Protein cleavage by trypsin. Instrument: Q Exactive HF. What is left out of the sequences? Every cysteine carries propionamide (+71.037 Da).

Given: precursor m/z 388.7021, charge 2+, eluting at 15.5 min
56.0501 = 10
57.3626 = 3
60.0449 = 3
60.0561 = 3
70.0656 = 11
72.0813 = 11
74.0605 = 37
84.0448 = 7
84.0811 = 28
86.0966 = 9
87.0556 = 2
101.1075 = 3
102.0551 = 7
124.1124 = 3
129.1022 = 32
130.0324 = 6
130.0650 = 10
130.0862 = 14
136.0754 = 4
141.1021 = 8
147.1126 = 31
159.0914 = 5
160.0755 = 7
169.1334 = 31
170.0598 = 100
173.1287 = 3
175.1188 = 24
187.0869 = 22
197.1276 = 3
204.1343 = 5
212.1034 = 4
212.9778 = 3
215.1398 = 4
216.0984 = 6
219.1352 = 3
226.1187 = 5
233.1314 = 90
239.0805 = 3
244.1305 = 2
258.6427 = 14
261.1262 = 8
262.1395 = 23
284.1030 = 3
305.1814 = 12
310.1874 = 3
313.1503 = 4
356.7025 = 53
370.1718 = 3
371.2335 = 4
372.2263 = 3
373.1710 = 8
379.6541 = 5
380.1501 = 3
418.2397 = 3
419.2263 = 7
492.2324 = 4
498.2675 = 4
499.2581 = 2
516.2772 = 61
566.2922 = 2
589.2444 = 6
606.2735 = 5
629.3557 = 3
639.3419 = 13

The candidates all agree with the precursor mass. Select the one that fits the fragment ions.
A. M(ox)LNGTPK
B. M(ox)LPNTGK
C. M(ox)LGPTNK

Answer: B

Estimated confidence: firm, 99%
Peak assignments:
- immonium P, 70.0656
- immonium T, 74.0605
- immonium K-NH3, 84.0811
- immonium L/I, 86.0966
- immonium N, 87.0556
- immonium K, 101.1075
- y1-H2O, 129.1022
- y1-NH3, 130.0862
- y1, 147.1126
- b2-CH4SO, 197.1276
- y2, 204.1343
- a2, 233.1314
- y5(2+), 258.6427
- b2, 261.1262
- y3, 305.1814
- int(PNT), 313.1503
- precursor-CH4SO(2+), 356.7025
- int(PNTG), 370.1718
- y4, 419.2263
- y5-H2O, 498.2675
- y5, 516.2772
- b6-CH4SO, 566.2922
- y6, 629.3557